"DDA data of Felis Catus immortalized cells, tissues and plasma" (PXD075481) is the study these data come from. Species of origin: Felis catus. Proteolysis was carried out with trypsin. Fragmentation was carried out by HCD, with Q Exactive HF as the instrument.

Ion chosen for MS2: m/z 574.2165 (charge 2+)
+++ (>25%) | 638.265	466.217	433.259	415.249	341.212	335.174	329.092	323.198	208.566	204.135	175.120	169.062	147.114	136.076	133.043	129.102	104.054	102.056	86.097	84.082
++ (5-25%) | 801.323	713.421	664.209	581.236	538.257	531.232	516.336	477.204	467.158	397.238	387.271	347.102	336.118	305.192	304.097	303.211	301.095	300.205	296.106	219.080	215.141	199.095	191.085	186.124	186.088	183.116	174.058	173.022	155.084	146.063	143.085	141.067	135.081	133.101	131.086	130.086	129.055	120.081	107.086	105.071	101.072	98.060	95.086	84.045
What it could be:
#1 EGC(+57.02)YGDMMGK	99%
Mods: carbamidomethylation on C3
Calculated mass: 1146.4144 Da
Error: +3.5 ppm
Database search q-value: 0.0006
Protein match: Versican core protein (VCAN, A0ABI7Z9G7)
Location: 216-225
Protein's organism: Felis catus
Explained peaks: {"147.11": "y1", "204.14": "y2", "335.17": "y3", "466.22": "y4", "581.24": "y5", "638.27": "y6", "801.32": "y7", "347.10": "b3", "129.10": "y1-H2O", "130.09": "y1-NH3", "186.12": "y2-H2O", "169.06": "b2-H2O", "329.09": "b3-H2O", "664.21": "b6-H2O", "102.06": "a1", "304.10": "internal GDM", "336.12": "internal YGD", "467.16": "internal YGDM", "84.05": "imm E-H2O", "84.08": "imm K-NH3", "104.05": "imm M", "133.04": "imm C(cam)", "136.08": "imm Y"}